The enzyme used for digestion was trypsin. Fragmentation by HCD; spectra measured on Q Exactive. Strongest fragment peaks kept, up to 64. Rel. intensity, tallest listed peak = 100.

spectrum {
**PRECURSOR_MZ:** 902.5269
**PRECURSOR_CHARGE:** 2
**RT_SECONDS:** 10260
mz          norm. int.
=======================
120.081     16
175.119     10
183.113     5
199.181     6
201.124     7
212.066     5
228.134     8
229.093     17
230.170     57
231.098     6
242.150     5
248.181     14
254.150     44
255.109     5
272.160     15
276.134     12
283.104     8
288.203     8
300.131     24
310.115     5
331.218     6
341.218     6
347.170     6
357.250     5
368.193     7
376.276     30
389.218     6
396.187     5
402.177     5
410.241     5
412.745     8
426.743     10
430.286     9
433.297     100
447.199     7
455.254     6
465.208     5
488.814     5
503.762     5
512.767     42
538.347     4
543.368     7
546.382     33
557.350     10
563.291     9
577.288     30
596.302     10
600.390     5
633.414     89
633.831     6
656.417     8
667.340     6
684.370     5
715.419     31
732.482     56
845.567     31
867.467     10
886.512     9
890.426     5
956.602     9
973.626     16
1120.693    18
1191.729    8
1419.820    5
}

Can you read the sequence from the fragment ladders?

The precursor ion (m/z 902.5269, charge 2+) has a neutral mass of 1803.039 Da.

Series: y; read from: C-terminus; start: water plus a proton (19.018):
y1 376.276: +357.258 = K(+229.16)
y2 433.297: +57.021 = G
y3 546.382: +113.085 = L/I
y4 633.414: +87.032 = S
y5 732.482: +99.068 = V
y6 845.567: +113.085 = L/I
y7 973.626: +128.059 = Q
y8 1120.693: +147.067 = F
y9 1191.729: +71.036 = A
y11 1419.820: +228.091 = a gap that fits M + P, or N + N (order open)
Step from the final y ion to the whole peptide (MH+): 384.23 = an unassigned stretch

The b ladder begins at 1.007 (a proton) and is read from the N-terminus:
b? 272.160: +271.153 = an unassigned stretch
b? 684.370: +412.210 = an unassigned stretch

From b 272.160, y 1419.820 and the neutral mass: 113.07 = L/I

Reading, N- to C-terminus: {271.153}L{228.091}AFQLVSLGK(tmt) (unresolved stretches are given as masses). L = Leu or Ile.

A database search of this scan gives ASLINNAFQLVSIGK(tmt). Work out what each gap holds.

The gap of 271.153 is ASL, calculated 271.153.
The gap of 228.091 is NN, calculated 228.086.
Calculated mass 1803.046 Da; observed 1803.039 Da.

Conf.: very strong, 99%
Peak identities: 120.081: immonium F; 183.113: int(SL-H2O); 201.124: int(SL); 228.134: int(IN); 229.093: int(NN); 230.170: tag ion; 242.150: int(QL); 254.150: b(3)-H2O; 272.160: b(3); 276.134: int(FQ); 300.131: int(NNA); 341.218: int(LIN); 347.170: int(AFQ); 376.276: y(1); 389.218: int(FQL); 433.297: y(2); 447.199: int(NNAF); 546.382: y(3); 596.302: b(6)-NH3; 633.414: y(4); 667.340: b(7)-NH3; 684.370: b(7); 732.482: y(5); 845.567: y(6); 956.602: y(7)-NH3; 973.626: y(7); 1120.693: y(8); 1191.729: y(9); 1419.820: y(11)